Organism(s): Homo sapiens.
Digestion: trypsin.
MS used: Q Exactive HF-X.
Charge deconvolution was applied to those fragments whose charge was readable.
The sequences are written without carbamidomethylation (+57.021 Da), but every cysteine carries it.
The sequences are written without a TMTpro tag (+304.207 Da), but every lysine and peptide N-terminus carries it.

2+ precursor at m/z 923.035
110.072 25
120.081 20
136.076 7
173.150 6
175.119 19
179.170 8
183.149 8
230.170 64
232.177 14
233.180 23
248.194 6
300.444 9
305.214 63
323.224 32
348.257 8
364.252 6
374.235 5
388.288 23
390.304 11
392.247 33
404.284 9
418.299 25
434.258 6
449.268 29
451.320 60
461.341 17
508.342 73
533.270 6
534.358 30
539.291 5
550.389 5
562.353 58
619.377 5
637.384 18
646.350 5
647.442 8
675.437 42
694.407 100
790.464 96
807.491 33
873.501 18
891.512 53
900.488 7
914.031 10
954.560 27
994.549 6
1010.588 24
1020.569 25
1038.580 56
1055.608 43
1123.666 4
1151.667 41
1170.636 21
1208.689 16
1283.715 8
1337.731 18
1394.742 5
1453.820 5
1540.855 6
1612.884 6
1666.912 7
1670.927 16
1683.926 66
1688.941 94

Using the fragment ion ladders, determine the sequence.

The precursor's neutral mass is 1844.055 Da, given m/z 923.035 and charge 2+.

y series, C-terminal end first, starting from the mass of water plus a proton (19.018):
y1 451.320: +432.302 = K(+304.21)
y2 508.342: +57.022 = G
y3 637.384: +129.042 = E
y4 694.407: +57.023 = G
y5 807.491: +113.084 = L/I
y6 954.560: +147.069 = F
y7 1055.608: +101.048 = T
y8 1170.636: +115.028 = D
y9 1283.715: +113.079 = L/I
y11 1453.820: +170.105 = possibly A + V, or G + L/I
What remains between the final y ion and the whole peptide (MH+)? 391.24 = S with the terminal +304.21

Reading from the N-terminal end, the b series starts at a proton (1.007):
b1 392.247: +391.240 = S with the terminal +304.21
b2 449.268: +57.021 = G
b3 562.353: +113.085 = L/I
b4 675.437: +113.084 = L/I
b5 790.464: +115.027 = D
b6 891.512: +101.048 = T
b7 1038.580: +147.068 = F
b8 1151.667: +113.087 = L/I
b9 1208.689: +57.022 = G
b10 1337.731: +129.042 = E
b11 1394.742: +57.011 = G
What remains between the final b ion and the whole peptide (MH+, less water)? 432.31 = K(+304.21)

Assigned peptide SGLLDTFIGEGK, theoretical mass 1844.054 Da. Note that the steps do not separate L from I.

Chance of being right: 0.99
Peak assignments: {"y1": 451.320, "y2": 508.342, "y3": 637.384, "y4": 694.407, "y5": 807.491, "y6": 954.560, "y7": 1055.608, "y8": 1170.636, "y9": 1283.715, "y11": 1453.820, "b1": 392.247, "b2": 449.268, "b3": 562.353, "b4": 675.437, "b5": 790.464, "b6": 891.512, "b7": 1038.580, "b8": 1151.667, "b9": 1208.689, "b10": 1337.731, "b11": 1394.742, "y3-H2O": 619.377, "b6-H2O": 873.501, "b7-H2O": 1020.569, "a1": 364.252, "a3": 534.358, "a4": 647.442, "a7": 1010.588, "a8": 1123.666, "precursor-H2O++": 914.031, "imm F": 120.081, "intact tag": 305.214}